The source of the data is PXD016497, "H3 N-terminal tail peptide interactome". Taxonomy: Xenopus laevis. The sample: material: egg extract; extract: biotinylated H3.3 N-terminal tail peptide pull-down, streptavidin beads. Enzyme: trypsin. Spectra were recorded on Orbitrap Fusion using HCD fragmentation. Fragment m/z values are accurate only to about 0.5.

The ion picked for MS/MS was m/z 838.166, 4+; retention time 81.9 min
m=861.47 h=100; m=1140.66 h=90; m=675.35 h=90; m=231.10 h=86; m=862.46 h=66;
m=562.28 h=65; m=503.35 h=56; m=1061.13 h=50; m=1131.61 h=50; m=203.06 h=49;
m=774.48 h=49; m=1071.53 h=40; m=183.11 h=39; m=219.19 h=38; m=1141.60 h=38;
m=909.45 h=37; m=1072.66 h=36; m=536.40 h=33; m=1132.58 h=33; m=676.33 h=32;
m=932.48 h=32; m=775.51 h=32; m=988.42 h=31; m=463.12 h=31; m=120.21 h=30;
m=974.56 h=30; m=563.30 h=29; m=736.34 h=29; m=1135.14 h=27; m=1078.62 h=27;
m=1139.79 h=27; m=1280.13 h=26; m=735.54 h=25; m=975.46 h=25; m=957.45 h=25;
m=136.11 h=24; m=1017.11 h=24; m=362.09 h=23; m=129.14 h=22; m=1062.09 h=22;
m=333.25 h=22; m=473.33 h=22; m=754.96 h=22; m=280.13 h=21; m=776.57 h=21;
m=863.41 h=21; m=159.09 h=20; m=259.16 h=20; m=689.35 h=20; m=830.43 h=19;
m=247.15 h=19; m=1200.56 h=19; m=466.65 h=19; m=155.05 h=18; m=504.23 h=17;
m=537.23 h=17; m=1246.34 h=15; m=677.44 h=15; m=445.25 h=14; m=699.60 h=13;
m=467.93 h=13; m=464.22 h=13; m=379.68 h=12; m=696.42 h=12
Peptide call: TEMTPEELQKREEEEFNTGPLSVLTQSVK
How sure: 0.90
Matched intensity: 47% | Bond coverage: 12 of 28 | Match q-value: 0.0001
What each peak is:
| m/z | ion |
|---|---|
| 333.25 | y(3) |
| 562.28 | y(5) |
| 675.35 | y(6) |
| 774.48 | y(7) |
| 861.47 | y(8) |
| 974.56 | y(9) |
| 1071.53 | y(10) |
| 536.40 | y(10)++ |
| 231.10 | b(2) |
| 362.09 | b(3) |
| 463.12 | b(4) |
| 689.35 | b(6) |
| 1061.13 | b(17)++ |
| 1139.79 | b(19)++ |
| 830.43 | b(21)+++ |
| 129.14 | y(1)-H2O |
| 203.06 | a(2) |
| 120.21 | immonium F |
| 464.22 | b(4) 13C |
| 563.30 | y(5) 13C |
| 676.33 | y(6) 13C |
| 775.51 | y(7) 13C |
| 862.46 | y(8) 13C |